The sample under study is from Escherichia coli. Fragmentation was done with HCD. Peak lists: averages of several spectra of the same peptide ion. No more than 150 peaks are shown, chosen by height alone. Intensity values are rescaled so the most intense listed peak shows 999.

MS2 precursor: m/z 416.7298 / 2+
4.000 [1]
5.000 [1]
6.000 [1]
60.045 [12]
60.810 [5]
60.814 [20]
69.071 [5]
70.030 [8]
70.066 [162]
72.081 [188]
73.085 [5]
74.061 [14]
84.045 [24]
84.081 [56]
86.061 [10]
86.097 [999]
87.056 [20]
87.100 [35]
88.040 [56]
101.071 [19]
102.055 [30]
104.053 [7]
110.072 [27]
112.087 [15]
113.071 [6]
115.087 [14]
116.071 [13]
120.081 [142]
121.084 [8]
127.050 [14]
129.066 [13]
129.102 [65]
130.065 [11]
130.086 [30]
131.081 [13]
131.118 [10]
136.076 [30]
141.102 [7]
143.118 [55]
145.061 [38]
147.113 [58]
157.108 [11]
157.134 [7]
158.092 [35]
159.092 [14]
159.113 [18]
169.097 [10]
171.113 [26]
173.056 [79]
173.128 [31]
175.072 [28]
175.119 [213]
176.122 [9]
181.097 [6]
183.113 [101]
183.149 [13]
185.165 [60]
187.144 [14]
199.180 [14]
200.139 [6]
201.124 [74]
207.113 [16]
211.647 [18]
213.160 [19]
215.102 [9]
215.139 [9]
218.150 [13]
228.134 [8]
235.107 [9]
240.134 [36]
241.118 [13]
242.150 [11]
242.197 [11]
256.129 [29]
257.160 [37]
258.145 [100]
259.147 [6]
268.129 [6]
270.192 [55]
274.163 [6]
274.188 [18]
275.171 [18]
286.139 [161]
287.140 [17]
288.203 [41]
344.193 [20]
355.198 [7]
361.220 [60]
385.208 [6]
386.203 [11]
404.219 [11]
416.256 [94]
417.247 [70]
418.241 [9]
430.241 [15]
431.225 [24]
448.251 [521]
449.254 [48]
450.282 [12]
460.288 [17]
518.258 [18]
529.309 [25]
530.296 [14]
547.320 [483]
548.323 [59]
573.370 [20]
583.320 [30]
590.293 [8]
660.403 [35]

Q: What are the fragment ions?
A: 175.119 y1; 274.188 y2; 361.220 y3; 448.251 y4; 547.320 y5; 274.163 y5^2; 660.403 y6; 173.056 b2; 286.139 b3; 385.208 b4; 157.108 y1-H2O; 158.092 y1-NH3; 257.160 y2-NH3; 344.193 y3-NH3; 430.241 y4-H2O; 431.225 y4-NH3; 529.309 y5-H2O; 530.296 y5-NH3; 268.129 b3-H2O; 88.040 a1; 145.061 a2; 258.145 a3; 143.118 internal GL-CO; 171.113 internal GL; 175.072 internal SS; 185.165 internal LV-CO; 213.160 internal LV; 60.045 imm S; 72.081 imm V; 86.097 imm L/I; 112.087 imm R-NH3; 73.085 imm V iso1; 87.100 imm L/I iso1; 176.122 y1 iso1; 259.147 a3 iso1; 287.140 b3 iso1; 449.254 y4 iso1; 548.323 y5 iso1

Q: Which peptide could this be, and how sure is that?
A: N[+0.9840]GLVSSVR (confidence 99%)

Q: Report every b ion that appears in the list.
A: b2, b3 and b4.

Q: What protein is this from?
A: HTH-type transcriptional regulator IscR (iscR, P0AGK8), residues 52 to 59.

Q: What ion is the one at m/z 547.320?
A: The ion y5 accounts for m/z 547.320: the last 5 residues (VSSVR), charge 1+.

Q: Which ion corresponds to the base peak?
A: m/z 86.097 is labelled imm L/I, which refers to the immonium ion of leucine or isoleucine.